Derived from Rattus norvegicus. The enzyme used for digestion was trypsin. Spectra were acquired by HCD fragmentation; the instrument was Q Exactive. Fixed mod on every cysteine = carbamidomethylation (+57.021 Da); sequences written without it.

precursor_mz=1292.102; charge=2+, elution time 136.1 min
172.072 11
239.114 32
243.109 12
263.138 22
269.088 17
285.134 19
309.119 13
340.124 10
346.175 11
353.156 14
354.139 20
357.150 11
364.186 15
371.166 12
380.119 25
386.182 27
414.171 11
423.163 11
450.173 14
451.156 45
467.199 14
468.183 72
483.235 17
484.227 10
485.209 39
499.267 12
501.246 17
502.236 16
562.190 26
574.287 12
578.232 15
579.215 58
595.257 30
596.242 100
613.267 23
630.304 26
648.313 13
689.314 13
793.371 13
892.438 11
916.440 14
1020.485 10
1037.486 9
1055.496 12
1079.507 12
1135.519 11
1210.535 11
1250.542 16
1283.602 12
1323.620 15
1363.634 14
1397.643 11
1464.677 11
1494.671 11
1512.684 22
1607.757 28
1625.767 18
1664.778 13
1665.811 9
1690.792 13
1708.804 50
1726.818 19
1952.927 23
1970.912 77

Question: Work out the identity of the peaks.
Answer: 263.138 (y2) | 364.186 (y3) | 501.246 (y4) | 648.313 (y5) | 892.438 (y7) | 1055.496 (y8) | 1397.643 (y11) | 1512.684 (y12) | 1625.767 (y13) | 1726.818 (y14) | 1970.912 (y16) | 371.166 (b4) | 485.209 (b5) | 613.267 (b6) | 346.175 (y3-H2O) | 483.235 (y4-H2O) | 630.304 (y5-H2O) | 1037.486 (y8-H2O) | 1494.671 (y12-H2O) | 1607.757 (y13-H2O) | 1708.804 (y14-H2O) | 1952.927 (y16-H2O) | 239.114 (b3-H2O) | 353.156 (b4-H2O) | 354.139 (b4-NH3) | 467.199 (b5-H2O) | 468.183 (b5-NH3) | 595.257 (b6-H2O) | 596.242 (b6-NH3) | 172.072 (int(GN)) | 243.109 (int(NQ)) | 285.134 (int(FH)) | 357.150 (int(NNQ)) | 386.182 (int(FHT)) | 414.171 (int(GNNQ)) | 499.267 (int(IFHT)) | 574.287 (int(PFTLD)) | 689.314 (int(PFTLDD))

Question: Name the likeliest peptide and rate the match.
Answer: QAGNNQPFTLDDVQYMIFHTPF
Est. probability: 99%